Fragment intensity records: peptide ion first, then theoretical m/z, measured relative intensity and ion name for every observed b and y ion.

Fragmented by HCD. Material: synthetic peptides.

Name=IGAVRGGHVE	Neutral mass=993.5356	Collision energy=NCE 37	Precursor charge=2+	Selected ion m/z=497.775
148.06, 24 [y1]
171.11, 16 [b2]
242.15, 6 [b3]
247.13, 28 [y2]
341.22, 1 [b4]
374.71, 82 [b8^2+]
377.20, 1 [y7^2+]
384.19, 3 [y3]
412.72, 2 [y8^2+]
424.25, 6 [b9^2+]
441.23, 12 [y9^2+]
497.32, 5 [b5]
554.34, 1 [b6]
611.36, 18 [b7]
654.33, 5 [y6]
748.42, 100 [b8]
753.40, 6 [y7]
824.44, 10 [y8]
881.46, 54 [y9]
$$$$

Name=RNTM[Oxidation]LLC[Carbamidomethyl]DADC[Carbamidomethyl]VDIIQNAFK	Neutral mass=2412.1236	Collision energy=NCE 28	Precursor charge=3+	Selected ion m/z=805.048
147.11, 15 [y1]
294.18, 11 [y2]
360.71, 3 [y6^2+]
365.22, 4 [y3]
453.22, 3 [b7^2+]
479.26, 18 [y4]
510.73, 4 [b8^2+]
519.23, 5 [b4]
524.30, 5 [y9^2+]
546.25, 11 [b9^2+]
603.77, 14 [b10^2+]
607.32, 27 [y5]
632.32, 33 [b5]
720.40, 56 [y6]
745.40, 44 [b6]
790.83, 38 [b13^2+]
833.49, 19 [y7]
905.43, 21 [b7]
948.51, 100 [y8]
1020.46, 15 [b8]
1047.58, 27 [y9]
1091.50, 23 [b9]
1206.52, 25 [b10]
1322.64, 13 [y11]
$$$$

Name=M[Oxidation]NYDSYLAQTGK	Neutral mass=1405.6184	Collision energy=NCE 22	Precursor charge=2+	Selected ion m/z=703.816
147.11, 5 [y1]
204.13, 31 [y2]
262.09, 100 [b2]
305.18, 63 [y3]
425.15, 88 [b3]
433.24, 47 [y4]
504.28, 81 [y5]
540.18, 35 [b4]
573.28, 3 [y10^2+]
617.36, 51 [y6]
627.21, 16 [b5]
630.30, 1 [y11^2+]
780.43, 30 [y7]
790.27, 10 [b6]
867.46, 46 [y8]
903.36, 16 [b7]
974.39, 11 [b8]
982.48, 87 [y9]
1102.45, 10 [b9]
1145.55, 51 [y10]
1203.50, 6 [b10]
1259.59, 9 [y11]
$$$$

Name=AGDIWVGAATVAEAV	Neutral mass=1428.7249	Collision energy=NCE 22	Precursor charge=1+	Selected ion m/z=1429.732
642.32, 45 [b6]
660.36, 13 [y7]
699.35, 11 [b7]
770.38, 52 [b8]
788.41, 42 [y9]
841.42, 91 [b9]
887.48, 21 [y10]
942.47, 59 [b10]
1041.54, 100 [b11]
1073.56, 22 [y11]
1112.57, 65 [b12]
1241.62, 97 [b13]
1312.65, 86 [b14]
$$$$

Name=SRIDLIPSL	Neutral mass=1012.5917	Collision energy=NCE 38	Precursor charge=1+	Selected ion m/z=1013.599
219.13, 2 [y2]
244.14, 14 [b2]
316.19, 13 [y3]
357.22, 4 [b3]
429.27, 1 [y4]
472.25, 100 [b4]
585.34, 36 [b5]
698.42, 17 [b6]
795.47, 2 [b7]
882.50, 5 [b8]
$$$$

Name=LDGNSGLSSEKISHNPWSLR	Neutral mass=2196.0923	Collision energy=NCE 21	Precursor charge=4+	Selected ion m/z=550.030
175.12, 3 [y1]
229.12, 32 [b2]
286.14, 3 [b3]
329.69, 6 [y5^2+]
386.71, 4 [y6^2+]
400.18, 3 [b4]
513.92, 11 [b15^3+]
546.27, 18 [b16^3+]
570.97, 8 [y15^3+]
599.98, 12 [y16^3+]
637.99, 6 [y17^3+]
657.00, 100 [y18^3+]
658.37, 16 [y5]
683.86, 5 [y11^2+]
695.34, 83 [y19^3+]
770.37, 7 [b15^2+]
770.90, 9 [y13^2+]
$$$$

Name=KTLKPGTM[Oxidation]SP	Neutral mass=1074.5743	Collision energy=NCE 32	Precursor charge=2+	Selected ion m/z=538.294
116.07, 71 [y1]
203.10, 59 [y2]
230.15, 8 [b2]
343.23, 19 [b3]
350.14, 5 [y3]
437.25, 18 [b8^2+]
471.33, 40 [b4]
480.76, 55 [b9^2+]
605.26, 100 [y6]
726.45, 8 [b7]
733.35, 22 [y7]
846.44, 43 [y8]
873.49, 24 [b8]
947.49, 63 [y9]
960.52, 20 [b9]
$$$$

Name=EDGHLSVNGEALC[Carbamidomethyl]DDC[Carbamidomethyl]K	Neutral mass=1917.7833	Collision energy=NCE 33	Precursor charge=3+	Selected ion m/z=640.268
147.11, 9 [y1]
245.08, 1 [b2]
307.14, 54 [y2]
349.12, 9 [y5^2+]
405.66, 9 [y6^2+]
422.17, 20 [y3]
426.70, 1 [b8^2+]
439.16, 12 [b4]
455.21, 5 [b9^2+]
519.73, 3 [b10^2+]
537.20, 31 [y4]
552.24, 20 [b5]
555.25, 1 [b11^2+]
639.27, 13 [b6]
697.23, 100 [y5]
738.34, 12 [b7]
810.31, 50 [y6]
852.38, 8 [b8]
881.35, 45 [y7]
909.41, 16 [b9]
1010.39, 6 [y8]
1038.45, 15 [b10]
1067.41, 8 [y9]
1109.49, 15 [b11]
$$$$

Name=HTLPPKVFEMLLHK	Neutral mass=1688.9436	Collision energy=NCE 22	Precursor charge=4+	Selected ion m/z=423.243
147.11, 19 [y1]
199.13, 9 [y3^2+]
225.13, 7 [b4^2+]
239.11, 25 [b2]
255.67, 19 [y4^2+]
273.66, 4 [b5^2+]
284.17, 27 [y2]
321.19, 31 [y5^2+]
337.70, 5 [b6^2+]
350.53, 7 [b9^3+]
352.20, 42 [b3]
387.24, 7 [b7^2+]
397.26, 100 [y3]
446.92, 9 [y11^3+]
449.25, 11 [b4]
459.25, 28 [y7^2+]
460.77, 28 [b8^2+]
508.78, 29 [y8^2+]
510.34, 68 [y4]
515.29, 14 [b13^3+]
518.30, 4 [y13^3+]
525.29, 86 [b9^2+]
546.30, 9 [b5]
590.81, 76 [b10^2+]
621.36, 34 [y10^2+]
641.38, 21 [y5]
647.35, 10 [b11^2+]
669.88, 15 [y11^2+]
770.42, 6 [y6]
$$$$

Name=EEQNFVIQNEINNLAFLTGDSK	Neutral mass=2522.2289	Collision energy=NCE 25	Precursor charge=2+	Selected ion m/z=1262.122
406.19, 81 [y4]
507.24, 82 [y5]
620.33, 85 [y6]
648.26, 50 [b5]
747.33, 60 [b6]
767.39, 100 [y7]
838.43, 63 [y8]
860.41, 49 [b7]
1065.56, 21 [y10]
1179.60, 66 [y11]
1231.56, 20 [b10]
1292.68, 30 [y12]
1535.77, 55 [y14]
1663.83, 74 [y15]
1685.81, 24 [b14]
1776.91, 76 [y16]
$$$$

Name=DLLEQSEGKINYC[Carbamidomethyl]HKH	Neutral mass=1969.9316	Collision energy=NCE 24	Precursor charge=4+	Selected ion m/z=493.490
156.08, 24 [y1]
229.12, 30 [b2]
284.17, 1 [y2]
342.20, 3 [b3]
372.67, 1 [y5^2+]
386.19, 1 [y9^3+]
421.23, 1 [y3]
458.22, 4 [y11^3+]
486.23, 2 [y7^2+]
500.91, 12 [y12^3+]
543.92, 22 [y13^3+]
578.79, 6 [y9^2+]
581.26, 2 [y4]
581.61, 100 [y14^3+]
599.30, 2 [b5]
619.31, 3 [y15^3+]
643.31, 5 [y10^2+]
686.82, 21 [y11^2+]
750.85, 23 [y12^2+]
815.38, 4 [y13^2+]
815.38, 4 [b7]
$$$$

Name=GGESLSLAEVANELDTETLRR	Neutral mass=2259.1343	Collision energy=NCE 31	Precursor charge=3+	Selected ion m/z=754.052
115.05, 5 [b2]
175.12, 5 [y1]
244.09, 10 [b3]
331.12, 9 [b4]
388.22, 2 [y6^2+]
444.21, 4 [b5]
502.28, 2 [y8^2+]
531.24, 3 [b6]
623.82, 4 [y10^2+]
644.33, 2 [b7]
659.34, 10 [y11^2+]
708.88, 9 [y12^2+]
773.40, 28 [y13^2+]
775.44, 9 [y6]
808.92, 60 [y14^2+]
865.46, 35 [y15^2+]
908.97, 100 [y16^2+]
965.52, 28 [y17^2+]
1009.03, 20 [y18^2+]
$$$$

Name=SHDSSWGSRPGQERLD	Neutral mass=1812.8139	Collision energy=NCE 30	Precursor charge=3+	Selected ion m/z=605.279
134.04, 1 [y1]
225.10, 43 [b2]
340.13, 11 [b3]
403.23, 1 [y3]
407.71, 1 [y7^2+]
427.16, 2 [b4]
500.72, 2 [b9^2+]
514.19, 1 [b5]
529.27, 2 [y9^2+]
557.78, 6 [y10^2+]
577.75, 1 [b11^2+]
650.82, 8 [y11^2+]
694.34, 10 [y12^2+]
717.35, 1 [y6]
737.86, 41 [y13^2+]
795.37, 100 [y14^2+]
814.41, 7 [y7]
863.90, 1 [y15^2+]
1000.42, 1 [b9]
$$$$

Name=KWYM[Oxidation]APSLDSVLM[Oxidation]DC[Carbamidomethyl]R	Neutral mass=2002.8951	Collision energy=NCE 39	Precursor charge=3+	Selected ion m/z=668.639
158.09, 6 [b2^2+]
175.12, 20 [y1]
313.14, 3 [b4^2+]
315.18, 2 [b2]
335.15, 100 [y2]
355.65, 4 [y5^2+]
397.19, 1 [b6^2+]
440.70, 1 [b7^2+]
450.18, 17 [y3]
478.24, 8 [b3]
597.21, 26 [y4]
625.28, 6 [b4]
696.32, 23 [b5]
710.30, 28 [y5]
793.37, 2 [b6]
809.36, 4 [y6]
880.40, 11 [b7]
896.40, 4 [y7]
993.49, 4 [b8]
1011.42, 3 [y8]
1108.51, 2 [b9]
1195.55, 1 [b10]
$$$$